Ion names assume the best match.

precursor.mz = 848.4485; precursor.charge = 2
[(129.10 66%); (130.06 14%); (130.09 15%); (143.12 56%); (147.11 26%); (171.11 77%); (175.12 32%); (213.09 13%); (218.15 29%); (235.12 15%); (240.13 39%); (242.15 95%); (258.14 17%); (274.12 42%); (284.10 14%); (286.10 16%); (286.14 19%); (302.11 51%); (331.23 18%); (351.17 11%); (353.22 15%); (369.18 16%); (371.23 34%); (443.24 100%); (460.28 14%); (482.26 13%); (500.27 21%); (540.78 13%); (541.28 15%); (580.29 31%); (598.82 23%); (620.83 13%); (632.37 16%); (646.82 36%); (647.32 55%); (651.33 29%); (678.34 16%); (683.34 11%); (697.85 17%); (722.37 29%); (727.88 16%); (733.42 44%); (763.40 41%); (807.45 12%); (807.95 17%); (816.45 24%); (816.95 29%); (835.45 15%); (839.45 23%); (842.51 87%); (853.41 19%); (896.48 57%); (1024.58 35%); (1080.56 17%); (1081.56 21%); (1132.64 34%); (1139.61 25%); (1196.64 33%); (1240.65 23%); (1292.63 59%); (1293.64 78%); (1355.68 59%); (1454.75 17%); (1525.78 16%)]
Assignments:
  175.12 y1+
  632.37 y6+
  733.42 y7+
  896.48 y8+
  1024.58 y9+
  1139.61 y10+
  1240.65 y11+
  620.83 y11++
  1355.68 y12+
  678.34 y12++
  1454.75 y13+
  727.88 y13++
  1525.78 y14+
  763.40 y14++
  171.11 b2+
  242.15 b3+
  143.12 a2+
  839.45 parent-H2O++
  286.14 internal AVD
ID: AVAVDTDKYTATTALR [99%]
Mods: none | Calculated monoisotopic mass: 1694.8839 Da | Explained intensity: 34% | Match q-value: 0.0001 | Protein match: Iron-sulfur cluster assembly SufBD family protein MTH_1150 (MTH_1150, O27218) | Species: Methanothermobacter thermautotrophicus | Precursor neutral mass: 1694.882 Da | Residues whose order the peaks leave open: A1-V2, A11-L15

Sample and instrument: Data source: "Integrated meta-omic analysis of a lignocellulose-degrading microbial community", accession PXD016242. Conditions of this sample: organism: SEM1b microbial consortium (Ruminiclostridium thermocellum, Coprothermobacter proteolyticus, Methanothermobacter thermautotrophicus and others); material: cells from culture; medium: spruce cellulose medium; time: 18 h. Digestion of the proteins employed trypsin. Spectra from Q Exactive, fragmentation method HCD.